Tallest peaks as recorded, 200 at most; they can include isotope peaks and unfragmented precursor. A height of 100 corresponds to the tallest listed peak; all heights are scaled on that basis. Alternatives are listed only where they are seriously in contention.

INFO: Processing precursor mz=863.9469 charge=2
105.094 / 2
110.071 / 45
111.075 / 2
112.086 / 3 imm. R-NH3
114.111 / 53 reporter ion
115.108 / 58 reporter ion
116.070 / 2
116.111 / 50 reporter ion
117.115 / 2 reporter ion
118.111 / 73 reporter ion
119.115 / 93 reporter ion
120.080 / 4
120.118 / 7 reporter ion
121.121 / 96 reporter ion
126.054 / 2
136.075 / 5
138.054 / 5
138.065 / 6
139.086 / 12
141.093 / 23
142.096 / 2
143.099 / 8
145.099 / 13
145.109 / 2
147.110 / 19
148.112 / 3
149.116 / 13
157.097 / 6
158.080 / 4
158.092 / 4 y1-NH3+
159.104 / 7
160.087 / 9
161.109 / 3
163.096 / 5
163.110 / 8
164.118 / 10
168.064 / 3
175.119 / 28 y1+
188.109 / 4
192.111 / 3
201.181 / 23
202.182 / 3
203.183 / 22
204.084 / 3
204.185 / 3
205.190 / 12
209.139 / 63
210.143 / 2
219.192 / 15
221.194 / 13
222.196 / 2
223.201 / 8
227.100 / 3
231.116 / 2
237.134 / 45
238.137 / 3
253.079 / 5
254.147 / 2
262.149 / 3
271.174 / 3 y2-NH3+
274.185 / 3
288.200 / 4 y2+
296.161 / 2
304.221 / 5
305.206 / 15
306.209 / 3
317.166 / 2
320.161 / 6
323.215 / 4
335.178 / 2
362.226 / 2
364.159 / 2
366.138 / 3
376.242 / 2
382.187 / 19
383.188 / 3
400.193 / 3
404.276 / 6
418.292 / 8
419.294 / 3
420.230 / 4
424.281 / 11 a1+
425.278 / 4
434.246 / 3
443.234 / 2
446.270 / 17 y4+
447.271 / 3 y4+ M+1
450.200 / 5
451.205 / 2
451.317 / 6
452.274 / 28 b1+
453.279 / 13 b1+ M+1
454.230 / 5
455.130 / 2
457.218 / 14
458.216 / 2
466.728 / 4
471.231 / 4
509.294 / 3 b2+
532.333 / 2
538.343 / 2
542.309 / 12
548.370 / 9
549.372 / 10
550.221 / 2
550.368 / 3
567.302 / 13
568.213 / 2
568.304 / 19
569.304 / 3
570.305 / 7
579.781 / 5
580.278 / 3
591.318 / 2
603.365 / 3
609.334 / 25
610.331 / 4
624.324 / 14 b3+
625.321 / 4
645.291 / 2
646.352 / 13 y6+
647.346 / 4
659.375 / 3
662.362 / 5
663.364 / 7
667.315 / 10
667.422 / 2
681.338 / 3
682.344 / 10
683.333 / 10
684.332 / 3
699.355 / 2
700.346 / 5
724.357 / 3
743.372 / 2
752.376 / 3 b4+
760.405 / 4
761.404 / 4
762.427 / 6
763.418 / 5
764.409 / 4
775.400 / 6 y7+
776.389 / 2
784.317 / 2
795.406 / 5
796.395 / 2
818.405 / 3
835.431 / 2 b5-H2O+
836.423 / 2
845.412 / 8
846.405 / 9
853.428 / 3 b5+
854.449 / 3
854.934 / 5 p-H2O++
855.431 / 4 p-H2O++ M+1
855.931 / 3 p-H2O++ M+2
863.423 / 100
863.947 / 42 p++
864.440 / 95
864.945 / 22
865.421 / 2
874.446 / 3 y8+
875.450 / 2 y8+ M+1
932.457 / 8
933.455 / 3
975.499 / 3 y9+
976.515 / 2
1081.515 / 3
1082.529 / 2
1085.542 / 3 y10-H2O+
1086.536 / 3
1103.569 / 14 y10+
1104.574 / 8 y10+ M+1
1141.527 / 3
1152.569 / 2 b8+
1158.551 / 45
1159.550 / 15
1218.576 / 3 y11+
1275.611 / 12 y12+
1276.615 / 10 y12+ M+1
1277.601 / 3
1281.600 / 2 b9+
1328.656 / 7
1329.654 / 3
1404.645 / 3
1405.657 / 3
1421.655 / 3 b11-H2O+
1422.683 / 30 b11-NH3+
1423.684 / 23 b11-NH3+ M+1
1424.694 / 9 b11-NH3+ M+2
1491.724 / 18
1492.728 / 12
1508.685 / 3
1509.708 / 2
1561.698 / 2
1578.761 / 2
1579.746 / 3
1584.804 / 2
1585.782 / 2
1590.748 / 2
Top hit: [iTRAQ8plex]-FGDQTVEAEGTIR
Estimated probability: 0.99
Mods: an iTRAQ 8-plex tag on the N-terminus
Chemical formula: C67[13C]7H119N20[15N]O26
Error: -2.8 ppm
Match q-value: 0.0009
Neutral mass: 1725.879 Da
Order taken from the database: G10-T11

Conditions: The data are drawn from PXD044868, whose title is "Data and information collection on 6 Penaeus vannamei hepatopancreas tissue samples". Source species: Penaeus vannamei. Sample conditions: material: hepatopancreas; treatment: white spot syndrome virus infection; time: 12 h post infection. The peptides come from proteins digested with trypsin. What were the spectra measured on? Q Exactive HF.